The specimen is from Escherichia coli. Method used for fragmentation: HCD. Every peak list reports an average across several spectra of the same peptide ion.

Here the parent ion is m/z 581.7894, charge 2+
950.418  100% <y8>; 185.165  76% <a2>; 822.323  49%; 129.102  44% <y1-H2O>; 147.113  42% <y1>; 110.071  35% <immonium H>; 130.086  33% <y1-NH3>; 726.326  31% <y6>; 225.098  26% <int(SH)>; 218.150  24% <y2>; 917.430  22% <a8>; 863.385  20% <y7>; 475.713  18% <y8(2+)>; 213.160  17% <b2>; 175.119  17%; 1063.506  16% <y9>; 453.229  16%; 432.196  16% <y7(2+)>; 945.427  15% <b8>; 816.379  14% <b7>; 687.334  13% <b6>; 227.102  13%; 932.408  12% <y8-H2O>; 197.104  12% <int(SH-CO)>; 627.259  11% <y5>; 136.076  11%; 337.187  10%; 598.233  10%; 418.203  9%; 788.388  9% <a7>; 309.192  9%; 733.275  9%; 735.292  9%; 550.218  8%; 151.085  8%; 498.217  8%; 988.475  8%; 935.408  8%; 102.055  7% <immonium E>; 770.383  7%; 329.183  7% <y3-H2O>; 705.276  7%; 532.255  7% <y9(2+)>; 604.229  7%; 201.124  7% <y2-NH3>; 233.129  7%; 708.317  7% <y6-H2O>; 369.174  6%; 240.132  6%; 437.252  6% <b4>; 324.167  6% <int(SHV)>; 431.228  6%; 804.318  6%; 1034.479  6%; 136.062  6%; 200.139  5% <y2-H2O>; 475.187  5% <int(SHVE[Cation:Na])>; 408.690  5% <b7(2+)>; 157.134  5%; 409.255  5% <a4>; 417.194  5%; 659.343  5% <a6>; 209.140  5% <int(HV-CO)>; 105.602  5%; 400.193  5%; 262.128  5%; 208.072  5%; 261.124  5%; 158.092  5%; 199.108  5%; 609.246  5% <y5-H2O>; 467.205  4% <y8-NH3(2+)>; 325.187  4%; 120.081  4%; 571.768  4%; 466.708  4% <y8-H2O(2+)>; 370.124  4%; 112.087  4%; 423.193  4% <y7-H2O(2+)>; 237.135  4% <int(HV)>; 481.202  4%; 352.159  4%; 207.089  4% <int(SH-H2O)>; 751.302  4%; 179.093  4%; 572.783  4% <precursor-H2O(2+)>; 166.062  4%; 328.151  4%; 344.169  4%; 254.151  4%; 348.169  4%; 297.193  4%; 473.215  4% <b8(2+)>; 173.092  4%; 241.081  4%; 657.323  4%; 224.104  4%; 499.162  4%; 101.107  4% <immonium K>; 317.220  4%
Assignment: VISHVEEEAK and a sodium ion in place of a proton (+21.982 Da), position not fixed by the fragments, 0.99
From protein: Universal stress protein F (uspF, P37903)
Protein positions: 20-29